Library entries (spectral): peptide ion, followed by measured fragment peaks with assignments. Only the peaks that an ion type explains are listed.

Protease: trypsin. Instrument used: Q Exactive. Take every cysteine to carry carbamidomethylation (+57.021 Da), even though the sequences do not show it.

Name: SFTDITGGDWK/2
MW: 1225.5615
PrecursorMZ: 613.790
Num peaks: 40
120.081 365 imm. F
129.102 89 y1-H2O+
130.087 38 y1-NH3+
147.113 78 y1+
159.077 24 int TG
159.092 154 imm. W
187.144 15 int IT-CO
189.087 30 int TD-CO
197.129 15 int IT-H2O
199.072 21 int TD-H2O
207.113 999 a2+
215.139 37 int IT
216.098 13 int TGG
217.082 76 int TD
221.129 19 int FT-CO
230.078 14 int GGD
235.108 232 b2+
249.124 19 int FT
312.157 14 int TDI-H2O
315.181 15 y2-H2O+
316.165 42 y2-NH3+
318.145 23 b3-H2O+
330.167 30 int TDI
331.125 131 int TGGD
333.193 314 y2+
336.156 19 b3+
346.141 17 int FTD-H2O
364.153 16 int FTD
416.159 13 int GGDW
431.213 22 int TDIT
433.175 31 b4-H2O+
448.220 32 y3+
451.182 22 b4+
505.241 50 y4+
562.262 141 y5+
645.302 22 y6-H2O+
663.310 299 y6+
776.393 113 y7+
891.418 103 y8+
992.470 138 y9+
Certainty: 0.99

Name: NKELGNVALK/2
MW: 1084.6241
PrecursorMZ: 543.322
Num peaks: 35
102.055 21 imm. E
129.103 999 y1-H2O+
130.087 245 y1-NH3+
147.113 386 y1+
225.135 36 b2-H2O+
226.119 236 b2-NH3+
242.186 38 y2-H2O+
243.147 135 b2+
260.198 258 y2+
271.140 109 int GNV
284.198 108 int VAL
285.157 99 int LGN
331.235 208 y3+
342.177 87 int GNVA
354.177 79 b3-H2O+
355.161 80 b3-NH3+
372.188 122 b3+
384.225 13 int LGNV
414.198 26 int ELGN
430.304 82 y4+
467.262 21 b4-H2O+
468.249 21 b4-NH3+
477.784 17 y9-NH3++
485.275 26 b4+
486.292 13 y9++
601.367 192 y6+
639.309 57 b6-NH3+
656.340 26 b6+
714.452 278 y7+
738.380 17 b7-NH3+
755.407 20 b7+
809.417 14 b8-NH3+
825.479 21 y8-H2O+
826.466 24 y8-NH3+
843.497 300 y8+
Certainty: 0.99

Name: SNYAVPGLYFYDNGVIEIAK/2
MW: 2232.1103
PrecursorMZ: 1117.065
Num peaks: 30
120.081 53 imm. F
129.102 68 y1-H2O+
130.086 45 y1-NH3+
136.076 494 imm. Y
147.112 43 y1+
155.081 205 int PG
185.055 38 b2-NH3+
202.083 981 b2+
207.112 61 int YA-CO
218.149 57 y2+
235.107 125 int YA
243.134 65 int IE
250.119 44 int NY-CO
268.165 204 int AVP
271.140 38 int NGV
278.113 34 int NY
337.150 50 a3+
347.139 36 b3-H2O+
365.146 999 b3+
408.188 67 a4+
418.173 56 b4-H2O+
431.227 147 int YAVP
436.184 539 b4+
460.277 57 y4+
573.359 41 y5+
729.442 37 y7+
741.357 41 int PGLYFY
843.487 68 y8+
1121.569 47 y10+
1698.862 192 y15+
Certainty: 0.99

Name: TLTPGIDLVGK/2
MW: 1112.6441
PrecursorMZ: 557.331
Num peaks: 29
129.103 269 y1-H2O+
130.087 112 y1-NH3+
147.113 118 y1+
155.082 108 int PG
171.113 40 int GI
187.144 999 a2+
197.129 33 b2-H2O+
199.109 18 int TP
201.124 42 int ID-CO
204.135 147 y2+
215.140 469 b2+
229.119 48 int ID
256.132 12 int TPG
268.165 87 int PGI
270.184 10 int LVG
286.141 49 int GID
303.205 61 y3+
316.188 44 b3+
328.190 17 int DLV
342.207 18 y7-H2O++
383.193 304 int PGID
385.208 13 int DLVG
399.223 40 int GIDL
416.288 80 y4+
496.279 79 int PGIDL
531.316 65 y5+
644.394 16 y6+
701.421 119 y7+
798.471 442 y8+
Certainty: 0.99